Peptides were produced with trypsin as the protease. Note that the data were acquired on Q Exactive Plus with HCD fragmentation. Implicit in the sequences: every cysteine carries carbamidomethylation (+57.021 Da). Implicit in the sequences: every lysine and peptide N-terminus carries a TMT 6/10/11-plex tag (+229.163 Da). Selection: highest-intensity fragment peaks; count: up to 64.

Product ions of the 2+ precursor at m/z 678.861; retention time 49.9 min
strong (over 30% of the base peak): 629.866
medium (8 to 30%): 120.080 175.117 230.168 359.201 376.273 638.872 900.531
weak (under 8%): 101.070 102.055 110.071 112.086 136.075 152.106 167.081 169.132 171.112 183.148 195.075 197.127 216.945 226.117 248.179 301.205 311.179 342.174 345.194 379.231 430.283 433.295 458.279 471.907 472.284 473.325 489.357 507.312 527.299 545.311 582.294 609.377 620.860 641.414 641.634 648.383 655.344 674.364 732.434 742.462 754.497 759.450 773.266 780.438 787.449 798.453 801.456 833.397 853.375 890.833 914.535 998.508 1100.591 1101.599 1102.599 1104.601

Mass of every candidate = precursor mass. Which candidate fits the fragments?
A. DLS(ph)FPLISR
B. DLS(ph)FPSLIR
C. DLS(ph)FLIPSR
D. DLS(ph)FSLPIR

(C)

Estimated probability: 99%
Ion assignments: 112.086 immonium R-17; 120.080 immonium F; 175.117 y1; 230.168 cleaved tag; 342.174 y3-17; 345.194 b1; 359.201 y3; 430.283 a2; 458.279 b2; 472.284 y4; 527.299 b3-98; 629.866 precursor-98^2+; 674.364 b4-98; 732.434 y6; 787.449 b5-98; 801.456 y7-98; 900.531 b6-98; 914.535 y8-98; 998.508 b6